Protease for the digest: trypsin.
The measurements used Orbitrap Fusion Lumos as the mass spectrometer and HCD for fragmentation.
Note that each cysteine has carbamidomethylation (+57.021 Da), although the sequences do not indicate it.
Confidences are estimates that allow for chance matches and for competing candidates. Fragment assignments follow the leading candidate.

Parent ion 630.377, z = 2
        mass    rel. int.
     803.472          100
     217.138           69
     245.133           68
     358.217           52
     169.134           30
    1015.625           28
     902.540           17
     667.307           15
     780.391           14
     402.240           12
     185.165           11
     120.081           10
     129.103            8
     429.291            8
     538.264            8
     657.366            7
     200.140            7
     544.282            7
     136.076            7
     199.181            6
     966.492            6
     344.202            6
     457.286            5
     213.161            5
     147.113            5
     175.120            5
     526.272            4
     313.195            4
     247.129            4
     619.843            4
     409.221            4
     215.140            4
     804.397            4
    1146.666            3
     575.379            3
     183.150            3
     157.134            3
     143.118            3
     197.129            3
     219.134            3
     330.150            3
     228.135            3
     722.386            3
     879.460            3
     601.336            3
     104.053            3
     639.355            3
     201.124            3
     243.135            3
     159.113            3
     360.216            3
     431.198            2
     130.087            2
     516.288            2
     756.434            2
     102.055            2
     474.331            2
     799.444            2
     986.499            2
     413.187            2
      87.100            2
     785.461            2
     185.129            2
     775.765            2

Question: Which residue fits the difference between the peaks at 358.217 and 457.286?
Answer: Delta = 99.069; match: valine (V) (residue mass 99.068).

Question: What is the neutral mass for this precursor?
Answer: That works out to 1258.739 Da: (m/z − 1.00728) × 2.

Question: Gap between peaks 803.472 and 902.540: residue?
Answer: The match is valine (V): gap 99.068, residue mass 99.068.

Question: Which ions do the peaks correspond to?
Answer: 147.11 -> y1, 474.33 -> y4, 575.38 -> y5, 803.47 -> y7, 402.24 -> y7++, 902.54 -> y8, 1015.63 -> y9, 1146.67 -> y10, 245.13 -> b2, 358.22 -> b3, 457.29 -> b4, 129.10 -> y1-H2O, 130.09 -> y1-NH3, 785.46 -> y7-H2O, 217.14 -> a2, 429.29 -> a4, 169.13 -> internal VP-CO, 185.17 -> internal LV-CO, 197.13 -> internal VP, 213.16 -> internal LV, 215.14 -> internal TL, 330.15 -> internal PMT, 344.20 -> internal MLV, 431.20 -> internal PMTT, 544.28 -> internal PMTTL, 657.37 -> internal PMTTLL, 104.05 -> imm M

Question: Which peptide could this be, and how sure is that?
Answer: IMLVPMTTLLK
Match probability: 99%
Competing matches: nothing close

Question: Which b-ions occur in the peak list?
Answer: b2, b3 and b4.

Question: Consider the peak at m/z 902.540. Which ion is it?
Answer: m/z 902.540 corresponds to y8, i.e. the last 8 residues (VPMTTLLK), charge 1+.

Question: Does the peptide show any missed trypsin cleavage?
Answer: No, none.